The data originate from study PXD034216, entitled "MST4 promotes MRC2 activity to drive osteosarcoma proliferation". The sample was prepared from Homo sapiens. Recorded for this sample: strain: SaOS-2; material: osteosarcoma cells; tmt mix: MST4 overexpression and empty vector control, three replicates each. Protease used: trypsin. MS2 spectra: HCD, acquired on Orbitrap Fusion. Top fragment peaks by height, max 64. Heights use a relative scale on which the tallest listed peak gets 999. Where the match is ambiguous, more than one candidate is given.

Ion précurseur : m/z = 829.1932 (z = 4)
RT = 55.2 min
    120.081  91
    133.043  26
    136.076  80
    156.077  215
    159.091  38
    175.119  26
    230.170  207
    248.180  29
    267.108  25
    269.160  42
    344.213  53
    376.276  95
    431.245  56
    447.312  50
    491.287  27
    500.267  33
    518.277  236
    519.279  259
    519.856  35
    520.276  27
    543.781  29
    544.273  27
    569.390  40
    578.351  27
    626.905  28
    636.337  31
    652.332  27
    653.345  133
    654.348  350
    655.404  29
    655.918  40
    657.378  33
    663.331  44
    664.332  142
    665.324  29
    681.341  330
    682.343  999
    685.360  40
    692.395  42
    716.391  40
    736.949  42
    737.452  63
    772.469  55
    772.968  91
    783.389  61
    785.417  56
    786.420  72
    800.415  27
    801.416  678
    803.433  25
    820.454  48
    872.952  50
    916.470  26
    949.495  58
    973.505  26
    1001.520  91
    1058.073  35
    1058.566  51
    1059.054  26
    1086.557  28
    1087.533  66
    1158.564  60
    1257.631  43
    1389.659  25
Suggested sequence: (+229.16)-FYQN(+0.98)NK(+229.16)DFIDSLGLLHEQNMAK(+229.16)
Probability: 0.80
Alternative assignments: (+229.16)-FYQ(+0.98)NNK(+229.16)DFIDSLGLLHEQNMAK(+229.16) (confidence 0.05)
Neutral mass: 3312.744 Da
Assignments (best match):
immonium F	120.08
immonium Y	136.08
intact tag	230.17
y1	376.28
y2	447.31
y7²⁺	543.78
y3	578.35
b7²⁺	685.36
y4	692.40
b4	783.39
y5-NH3	803.43
y5	820.45
b10²⁺	872.95
b11²⁺	916.47
y6	949.50
b13²⁺	1001.52
b14²⁺	1058.07
b14²⁺ isotope	1058.57
y7	1086.56